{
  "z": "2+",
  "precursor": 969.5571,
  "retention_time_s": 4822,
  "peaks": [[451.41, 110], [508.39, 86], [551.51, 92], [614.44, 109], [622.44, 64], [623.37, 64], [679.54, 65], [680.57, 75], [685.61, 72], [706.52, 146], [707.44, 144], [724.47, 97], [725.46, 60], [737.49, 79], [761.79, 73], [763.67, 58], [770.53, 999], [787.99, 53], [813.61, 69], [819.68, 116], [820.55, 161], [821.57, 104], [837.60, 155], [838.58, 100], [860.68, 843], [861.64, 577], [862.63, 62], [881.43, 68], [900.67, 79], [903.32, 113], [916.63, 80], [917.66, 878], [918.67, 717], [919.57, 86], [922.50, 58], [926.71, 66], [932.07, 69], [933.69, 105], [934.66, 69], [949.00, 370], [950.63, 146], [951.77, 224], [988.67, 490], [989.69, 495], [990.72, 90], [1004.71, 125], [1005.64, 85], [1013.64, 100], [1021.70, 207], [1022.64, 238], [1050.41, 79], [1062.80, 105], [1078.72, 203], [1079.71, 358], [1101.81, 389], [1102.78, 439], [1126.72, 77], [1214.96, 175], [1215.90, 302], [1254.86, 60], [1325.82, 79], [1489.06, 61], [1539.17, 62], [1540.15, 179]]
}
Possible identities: {"EGNVPNIIIAGPPGTGK(tmtpro)": "99%"}
Modifications: a TMTpro tag on K17
Monoisotopic mass: 1937.0907 Da
Bond coverage: 9 of 16
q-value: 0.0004
From protein: Replication factor C subunit 2 (RFC2, P35250)
Protein positions: 66-82
Taxon: Homo sapiens
Residues the ladder does not order: E1-V4, P5-I7, P13-T15
Fragment matches:
y7 917.66
y6 860.68
y6 isotope 861.64
y8 988.67
y9 1101.81
b10 1021.70
b11 1078.72
y10 1214.96
b8-NH3 820.55
b8 837.60
b9 950.63
b7-H2O 706.52
b10-NH3 1004.71
y14++ or b8-H2O 819.68
y1 451.41
b9-NH3 933.69
b8-NH3 isotope 821.57
b8 isotope 838.58
b7 724.47
y9++ 551.51
y2 508.39
b10-NH3 isotope 1005.64
y7-NH3 900.67
b9-NH3 isotope 934.66
y13 1539.17
b13-H2O 1254.86
b7 isotope 725.46
y5 763.67

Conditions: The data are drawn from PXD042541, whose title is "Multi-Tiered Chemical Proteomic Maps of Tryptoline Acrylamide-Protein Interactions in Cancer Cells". Biological source: Homo sapiens. Conditions of this sample: strain: Ramos; material: cells. Digestion protease: trypsin. Fragment ions were generated by CID. The fragment scans are low resolution (about ±0.5 m/z).